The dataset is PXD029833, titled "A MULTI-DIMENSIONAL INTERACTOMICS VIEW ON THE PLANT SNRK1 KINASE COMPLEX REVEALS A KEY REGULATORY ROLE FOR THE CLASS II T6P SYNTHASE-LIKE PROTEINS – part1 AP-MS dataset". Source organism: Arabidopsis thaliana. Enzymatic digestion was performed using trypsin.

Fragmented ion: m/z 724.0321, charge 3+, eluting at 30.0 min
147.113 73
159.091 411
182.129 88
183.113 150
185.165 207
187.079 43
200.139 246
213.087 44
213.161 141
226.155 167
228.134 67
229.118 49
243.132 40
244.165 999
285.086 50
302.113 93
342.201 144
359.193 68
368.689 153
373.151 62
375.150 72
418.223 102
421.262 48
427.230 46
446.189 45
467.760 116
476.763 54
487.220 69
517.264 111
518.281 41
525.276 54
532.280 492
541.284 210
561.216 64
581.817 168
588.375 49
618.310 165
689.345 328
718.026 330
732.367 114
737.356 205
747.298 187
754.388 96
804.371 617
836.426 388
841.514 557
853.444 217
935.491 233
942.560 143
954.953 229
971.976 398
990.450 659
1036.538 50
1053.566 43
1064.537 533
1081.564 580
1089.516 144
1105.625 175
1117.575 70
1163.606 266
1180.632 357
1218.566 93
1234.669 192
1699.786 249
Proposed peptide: QVSARPDVVEVWDATSADPK
Certainty: very high, 99%
Other contenders: none close
Modified residues: none
Chemical formula: C94H148N26O33
Theoretical neutral mass: 2169.0702 Da
Mass error: +2.0 ppm
Share of listed intensity explained: 78%
Measured neutral mass: 2169.074 Da
Order not fixed by the main ion series: Q1-V2, S3-D7, S16-A17
Peak identities: y1 (147.113), immonium W (159.091), a2 (200.139), internal PD (213.087), y2-H2O (226.155), b2 (228.134), internal VE (229.118), y2 (244.165), internal WD (302.113), y3 (359.193), b7-H2O++ (368.689), internal WDA (373.151), internal DATS (375.150), b8-H2O++ (418.223), b8++ (427.230), b9-H2O++ (467.760), b9++ (476.763), y9-NH3++ (487.220), y5 (517.264), b5-NH3 (525.276), b10-H2O++ (532.280), b10++ (541.284), b11-H2O++ (581.817), y6 (618.310), y7 (689.345), p-H2O+++ (718.026), b13-H2O++ (732.367), b7-NH3 (737.356), b7 (754.388), y8 (804.371), b8-NH3 (836.426), b8 (853.444), b9-NH3 (935.491), b18-H2O++ (954.953), y18++ (971.976), y9 (990.450), a10 (1053.566), b10-NH3 (1064.537), b10 (1081.564), y10 (1089.516), b11-NH3 (1163.606), b11 (1180.632), y11 (1218.566)